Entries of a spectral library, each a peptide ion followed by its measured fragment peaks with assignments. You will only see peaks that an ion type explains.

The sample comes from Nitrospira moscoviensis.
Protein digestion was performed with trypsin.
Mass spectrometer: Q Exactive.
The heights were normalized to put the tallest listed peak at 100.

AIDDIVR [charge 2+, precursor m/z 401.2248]
```text
• 72.081 → 87 imm. V
• 86.097 → 100 imm. L/I
• 157.133 → 81 a2
• 175.118 → 19 y1
• 185.128 → 12 b2
• 201.122 → 9 int(ID-CO)
• 229.117 → 11 int(ID)
• 257.159 → 5 y2-NH3
• 300.154 → 14 b3
• 344.144 → 4 int(IDD)
• 387.269 → 16 y3
• 502.296 → 12 y4
• 617.322 → 30 y5
```
ID confidence: very likely

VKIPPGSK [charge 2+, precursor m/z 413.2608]
```text
• 60.045 → 6 imm. S
• 70.066 → 26 imm. P
• 72.081 → 34 imm. V
• 84.081 → 39 imm. K-NH3
• 86.097 → 24 imm. L/I
• 129.102 → 100 y1-H2O
• 130.086 → 14 y1-NH3
• 147.112 → 17 y1
• 211.143 → 7 b2-NH3
• 228.169 → 11 b2
• 341.253 → 6 b3
• 388.216 → 7 y4
• 467.258 → 5 y5-H2O
• 485.270 → 23 y5
• 598.353 → 6 y6
```
ID confidence: near certain